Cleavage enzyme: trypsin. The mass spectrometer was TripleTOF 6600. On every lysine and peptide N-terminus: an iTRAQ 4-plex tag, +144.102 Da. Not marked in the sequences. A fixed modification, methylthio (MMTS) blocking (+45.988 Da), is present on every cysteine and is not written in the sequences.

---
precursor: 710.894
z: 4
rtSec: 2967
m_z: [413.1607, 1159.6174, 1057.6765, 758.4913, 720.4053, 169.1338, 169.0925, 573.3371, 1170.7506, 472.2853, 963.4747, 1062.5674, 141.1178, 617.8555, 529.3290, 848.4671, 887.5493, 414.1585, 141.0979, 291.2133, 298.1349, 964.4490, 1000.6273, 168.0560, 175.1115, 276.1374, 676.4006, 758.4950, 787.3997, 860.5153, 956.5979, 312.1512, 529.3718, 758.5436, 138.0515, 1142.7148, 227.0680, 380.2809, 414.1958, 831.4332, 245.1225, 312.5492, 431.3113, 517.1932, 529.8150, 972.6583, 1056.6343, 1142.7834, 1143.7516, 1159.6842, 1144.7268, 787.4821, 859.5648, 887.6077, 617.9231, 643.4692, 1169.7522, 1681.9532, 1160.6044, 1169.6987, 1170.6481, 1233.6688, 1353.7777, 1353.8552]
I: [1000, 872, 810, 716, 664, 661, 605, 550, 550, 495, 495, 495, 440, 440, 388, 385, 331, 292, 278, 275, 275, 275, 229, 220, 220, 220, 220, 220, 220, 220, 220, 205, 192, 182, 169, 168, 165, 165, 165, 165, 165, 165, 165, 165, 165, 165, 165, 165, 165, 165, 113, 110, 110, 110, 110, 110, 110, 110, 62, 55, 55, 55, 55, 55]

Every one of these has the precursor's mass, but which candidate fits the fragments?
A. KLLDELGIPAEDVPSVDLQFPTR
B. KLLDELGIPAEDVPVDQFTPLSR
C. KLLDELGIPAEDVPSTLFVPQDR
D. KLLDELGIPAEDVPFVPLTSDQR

The answer is B. Matched b and y fragment ions: 10 for A, 16 for B, 10 for C and 10 for D.

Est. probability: 99%
Peak labels: y4+ (472.2853); y5+ (573.3371); y6+ (720.4053); y7+ (848.4671); y8+ (963.4747); y9+ (1062.5674); y10+ (1159.6174); y14++ (787.3997); b3+ (643.4692); b4+ (758.4950); b5+ (887.5493); b6+ (1000.6273); b7++ (529.3290); b8+ (1170.7506); b13+ (1681.9532); b20++ (1233.6688); y2-NH3+ (245.1225); y7-NH3+ (831.4332)